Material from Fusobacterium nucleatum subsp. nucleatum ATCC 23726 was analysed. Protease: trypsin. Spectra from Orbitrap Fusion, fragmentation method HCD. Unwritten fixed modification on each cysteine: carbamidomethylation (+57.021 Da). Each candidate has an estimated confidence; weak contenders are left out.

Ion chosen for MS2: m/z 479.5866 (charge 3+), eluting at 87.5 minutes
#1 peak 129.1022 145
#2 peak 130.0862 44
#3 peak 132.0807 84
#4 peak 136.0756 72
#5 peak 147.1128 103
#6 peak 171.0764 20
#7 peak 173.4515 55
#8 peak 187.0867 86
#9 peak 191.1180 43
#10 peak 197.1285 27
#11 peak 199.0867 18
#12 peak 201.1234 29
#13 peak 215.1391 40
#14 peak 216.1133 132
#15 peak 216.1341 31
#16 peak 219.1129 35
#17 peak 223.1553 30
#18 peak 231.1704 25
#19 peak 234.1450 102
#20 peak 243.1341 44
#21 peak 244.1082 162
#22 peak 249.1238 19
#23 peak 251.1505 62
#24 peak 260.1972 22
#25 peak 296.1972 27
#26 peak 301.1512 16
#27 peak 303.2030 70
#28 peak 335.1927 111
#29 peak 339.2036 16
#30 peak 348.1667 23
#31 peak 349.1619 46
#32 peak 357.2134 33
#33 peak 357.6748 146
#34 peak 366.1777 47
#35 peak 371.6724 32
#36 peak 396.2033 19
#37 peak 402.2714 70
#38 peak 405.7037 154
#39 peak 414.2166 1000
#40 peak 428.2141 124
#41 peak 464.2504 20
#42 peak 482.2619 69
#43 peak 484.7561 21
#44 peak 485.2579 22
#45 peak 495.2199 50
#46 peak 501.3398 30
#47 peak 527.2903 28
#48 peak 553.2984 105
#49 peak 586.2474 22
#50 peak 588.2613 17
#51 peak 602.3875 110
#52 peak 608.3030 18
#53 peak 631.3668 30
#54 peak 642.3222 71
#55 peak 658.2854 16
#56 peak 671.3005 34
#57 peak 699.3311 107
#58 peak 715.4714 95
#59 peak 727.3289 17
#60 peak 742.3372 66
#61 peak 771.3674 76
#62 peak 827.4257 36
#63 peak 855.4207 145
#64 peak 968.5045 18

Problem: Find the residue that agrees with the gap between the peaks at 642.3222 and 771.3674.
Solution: Subtraction gives 129.0452, which matches the residue mass of glutamate (E) (129.0426).

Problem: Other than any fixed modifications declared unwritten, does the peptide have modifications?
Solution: None to report.

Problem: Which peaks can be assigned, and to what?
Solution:
y_1 147.1128
y_2 234.1450
y_3 335.1927
y_4 482.2619
y_5 553.2984
b_3 414.2166
b_5 642.3222
b_6 771.3674
y_1-H2O 129.1022
y_1-NH3 130.0862
y_2-H2O 216.1341
y_4-H2O 464.2504
b_3-H2O 396.2033
int(AF-CO) 191.1180
int(EI-CO) 215.1391
int(AF) 219.1129
int(LH-CO) 223.1553
int(EI) 243.1341
int(FT) 249.1238
int(LH) 251.1505
int(HLD) 366.1777
int(HLDE) 495.2199
imm(Y) 136.0756

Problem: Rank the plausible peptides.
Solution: YLHLDEIAFTSK, 99%

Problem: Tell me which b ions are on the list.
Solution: b3, b5 and b6.

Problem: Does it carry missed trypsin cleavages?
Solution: Missed cleavages: none.